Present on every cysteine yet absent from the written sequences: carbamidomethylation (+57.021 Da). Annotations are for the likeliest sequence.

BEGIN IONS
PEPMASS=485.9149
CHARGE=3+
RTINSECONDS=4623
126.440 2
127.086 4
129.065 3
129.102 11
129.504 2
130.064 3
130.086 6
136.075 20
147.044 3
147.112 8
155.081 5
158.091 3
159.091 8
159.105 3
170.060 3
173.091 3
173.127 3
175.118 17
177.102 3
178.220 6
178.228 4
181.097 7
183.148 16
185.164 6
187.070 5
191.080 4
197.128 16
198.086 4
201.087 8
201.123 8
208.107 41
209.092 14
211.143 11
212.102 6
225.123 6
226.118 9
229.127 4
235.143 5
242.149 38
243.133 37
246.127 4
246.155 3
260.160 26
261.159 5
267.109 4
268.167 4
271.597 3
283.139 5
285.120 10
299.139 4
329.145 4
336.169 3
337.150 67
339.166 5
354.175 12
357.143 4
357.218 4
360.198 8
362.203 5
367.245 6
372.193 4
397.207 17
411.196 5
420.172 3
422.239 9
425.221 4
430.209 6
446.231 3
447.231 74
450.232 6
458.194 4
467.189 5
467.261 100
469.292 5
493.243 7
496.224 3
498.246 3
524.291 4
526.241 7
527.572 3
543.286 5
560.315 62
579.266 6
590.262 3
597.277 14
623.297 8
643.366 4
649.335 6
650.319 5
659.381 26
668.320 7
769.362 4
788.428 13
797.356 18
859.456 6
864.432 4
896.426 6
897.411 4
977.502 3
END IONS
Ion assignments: y(1) +R = 175.118, y(2) +A = 246.155, y(3) +N = 360.198, y(4) +S = 447.231, y(5) +I = 560.315, y(6) +V = 659.381, y(7) +E = 788.428, y(8) +A = 859.456, b(2) +GP = 155.081, b(3) +G = 212.102, b(6) +GAW = 526.241, b(7) +A = 597.277, b(8) +A = 668.320, b(9) +E = 797.356, b(10) +V = 896.426, y(1)-NH3 = 158.091, y(2)-NH3 = 229.127, y(4)-NH3 = 430.209, y(5)-NH3 = 543.286, b(7)-H2O = 579.266, a(2) = 127.086, a(6) = 498.246, a(9) = 769.362, int(PGGA) = 283.139, immonium W = 159.091
Ranked matches:
1. GPGGAWAAEVISNAR [98%]
Calculated mass: 1454.7266 Da
Matched intensity: 31%
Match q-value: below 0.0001
From protein: Serum amyloid A-2 protein (SAA2, P0DJI9)
Species: Homo sapiens
Neutral mass: 1454.723 Da

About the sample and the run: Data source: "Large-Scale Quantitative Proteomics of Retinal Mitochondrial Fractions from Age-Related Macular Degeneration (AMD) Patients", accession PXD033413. The sample derives from Homo sapiens. Recorded for this sample: material: retinal pigment epithelium, organelle-enriched fraction; clinical group: early AMD (Minnesota Grading System stage 2). Digestion was done with trypsin. Instrument = Orbitrap Fusion Lumos.